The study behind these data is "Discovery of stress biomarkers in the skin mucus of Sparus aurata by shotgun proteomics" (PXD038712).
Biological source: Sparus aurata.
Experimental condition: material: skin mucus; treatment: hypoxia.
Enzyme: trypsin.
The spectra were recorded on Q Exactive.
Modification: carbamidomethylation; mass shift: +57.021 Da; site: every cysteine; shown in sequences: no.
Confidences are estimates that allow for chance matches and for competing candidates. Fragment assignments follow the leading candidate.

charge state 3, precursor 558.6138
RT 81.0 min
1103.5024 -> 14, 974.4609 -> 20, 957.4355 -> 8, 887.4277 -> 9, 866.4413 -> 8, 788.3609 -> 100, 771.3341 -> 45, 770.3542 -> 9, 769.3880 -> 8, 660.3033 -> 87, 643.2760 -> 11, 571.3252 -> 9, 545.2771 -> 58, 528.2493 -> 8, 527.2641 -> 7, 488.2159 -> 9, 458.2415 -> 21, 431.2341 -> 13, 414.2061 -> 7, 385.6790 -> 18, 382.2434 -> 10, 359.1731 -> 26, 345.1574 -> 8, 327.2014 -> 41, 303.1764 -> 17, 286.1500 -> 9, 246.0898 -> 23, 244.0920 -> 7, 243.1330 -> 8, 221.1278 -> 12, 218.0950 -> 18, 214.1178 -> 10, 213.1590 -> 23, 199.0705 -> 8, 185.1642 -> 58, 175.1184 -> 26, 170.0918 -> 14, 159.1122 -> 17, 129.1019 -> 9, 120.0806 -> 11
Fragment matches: 175.1184 y1; 185.1642 a2; 213.1590 b2; 214.1178 internal VN; 218.0950 internal NM-28; 243.1330 internal LE; 244.0920 internal QD; 246.0898 internal NM; 286.1500 y2-17; 303.1764 y2; 327.2014 b3; 345.1574 internal VNM; 359.1731 internal NML; 385.6790 y6-18^2+; 414.2061 y3-17; 431.2341 y3; 458.2415 b4; 488.2159 internal NMLE; 527.2641 y4-18; 528.2493 y4-17; 545.2771 y4; 571.3252 b5; 643.2760 y5-17; 660.3033 y5; 769.3880 b7-18; 770.3542 y6-18; 771.3341 y6-17; 788.3609 y6; 887.4277 y7; 957.4355 y8-17; 974.4609 y8; 1103.5024 y9
Suggested sequence: LVNMLESVQDNQQR
Assignment confidence: confident
Elemental formula: C68H116N22O25S | Calculated monoisotopic mass: 1672.8203 Da | Error: -0.4 ppm | Intensity explained: 89% | Bond coverage: 12 of 13 | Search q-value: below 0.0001 | Protein's organism: Sparus aurata